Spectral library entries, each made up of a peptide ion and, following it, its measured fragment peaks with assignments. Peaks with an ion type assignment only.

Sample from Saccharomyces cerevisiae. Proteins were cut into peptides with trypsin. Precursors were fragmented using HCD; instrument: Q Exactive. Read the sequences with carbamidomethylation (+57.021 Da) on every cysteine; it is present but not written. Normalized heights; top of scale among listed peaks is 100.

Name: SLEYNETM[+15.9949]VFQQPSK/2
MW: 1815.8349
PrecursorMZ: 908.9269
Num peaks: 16
129.1018 21 y1-H2O
130.0861 14 y1-NH3
147.1131 15 y1
173.1288 60 a2
201.1236 53 b2
313.1864 93 y3-H2O
330.1668 52 b3
331.1974 100 y3
441.2473 18 y4-H2O
442.2272 21 y4-NH3
459.2596 19 y4
587.3138 22 y5
734.3820 46 y6
833.4486 30 y7
1081.5425 35 y9
1324.6278 40 y11
Conf.: almost certain, 99%

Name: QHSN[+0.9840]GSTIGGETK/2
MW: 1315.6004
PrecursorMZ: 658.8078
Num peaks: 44
101.0714 1 a1
102.0555 1 E immonium
110.0719 6 H immonium
129.1024 11 y1-H2O
130.0864 4 y1-NH3
147.1129 11 y1
225.0986 2 HS internal
230.1493 3 y2-H2O
244.0925 1 GGE internal
248.1147 19 b2-H2O
248.1605 24 y2
249.0981 45 b2-NH3
266.1249 13 b2
335.1454 3 b3-H2O
336.1301 9 b3-NH3
353.1580 2 b3
359.1933 2 y3-H2O
377.2021 2 y3
434.2255 7 y4
450.1726 7 b4-H2O
451.1579 8 b4-NH3
473.2365 1 y5-H2O
491.2468 24 y5
508.1777 5 b5-NH3
585.7696 3 y12-H2O²⁺
594.7798 12 y12²⁺
595.2078 2 b6-NH3
604.3300 7 y6
649.8027 99 parent-H2O²⁺
650.2997 100 parent-NH3²⁺
696.2600 2 b7-NH3
705.3784 7 y7
808.3562 3 b8-H2O
809.3474 2 b8-NH3
849.4321 19 y9
866.3707 2 b9-NH3
923.3881 2 b10-NH3
946.4514 1 y10-H2O
947.4537 1 y10-H2O 13C
964.4566 12 y10
1033.4834 4 y11-H2O
1051.4882 49 y11
1069.4508 1 b11
1153.4728 1 b12-NH3
Conf.: almost certain, 99%